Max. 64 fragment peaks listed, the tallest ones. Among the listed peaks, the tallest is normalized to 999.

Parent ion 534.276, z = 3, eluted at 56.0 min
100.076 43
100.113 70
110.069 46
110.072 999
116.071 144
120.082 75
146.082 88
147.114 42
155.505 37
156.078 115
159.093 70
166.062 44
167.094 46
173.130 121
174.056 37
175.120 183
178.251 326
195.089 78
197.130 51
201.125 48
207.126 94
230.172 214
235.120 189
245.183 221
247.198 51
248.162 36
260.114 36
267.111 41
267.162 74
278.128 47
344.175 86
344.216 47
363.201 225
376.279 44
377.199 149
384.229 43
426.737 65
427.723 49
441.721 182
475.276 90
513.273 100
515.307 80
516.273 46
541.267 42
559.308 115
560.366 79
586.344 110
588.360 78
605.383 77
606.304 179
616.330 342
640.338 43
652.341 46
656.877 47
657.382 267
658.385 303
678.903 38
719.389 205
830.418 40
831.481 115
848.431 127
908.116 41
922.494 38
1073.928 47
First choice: [TMT6plex]-NQSGHEIASSWR (99%)
Formula: C65[13C]4H106N21[15N]O22
Monoisotopic mass: 1599.7957 Da
Backbone bonds with an ion: 7 of 11
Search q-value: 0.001
From protein: GAF modulated sigma54 specific transcriptional regulator, Fis family (Dhaf_0515, B8FUT6)
Measured neutral mass: 1599.806 Da
Fragment assignments: 175.120 y1, 606.304 y5, 719.389 y6, 848.431 y7, 344.216 b1, 559.308 b3, 616.330 b4, 377.199 b5 2+, 441.721 b6 2+, 344.175 y2-NH3, 830.418 y7-H2O, 110.072 imm(H), 159.093 imm(W), 230.172 intact tag

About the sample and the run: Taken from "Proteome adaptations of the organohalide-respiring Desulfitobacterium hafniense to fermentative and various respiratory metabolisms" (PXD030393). This sample is of Desulfitobacterium hafniense DCB-2 origin. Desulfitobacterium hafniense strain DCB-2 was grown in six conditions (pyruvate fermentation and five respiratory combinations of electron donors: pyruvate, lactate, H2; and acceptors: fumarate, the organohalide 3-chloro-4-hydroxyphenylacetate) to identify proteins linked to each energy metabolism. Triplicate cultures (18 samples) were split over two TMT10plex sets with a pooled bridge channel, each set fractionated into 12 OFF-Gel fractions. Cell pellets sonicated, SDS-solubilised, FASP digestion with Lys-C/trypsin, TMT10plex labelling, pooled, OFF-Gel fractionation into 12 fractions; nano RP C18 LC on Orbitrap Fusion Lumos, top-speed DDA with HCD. Sample details: strain: DCB-2; material: cells; extract: OFF-Gel peptide fraction; fraction: 10. Digest: trypsin. The spectra come from Orbitrap Fusion Lumos, and fragmentation was by HCD.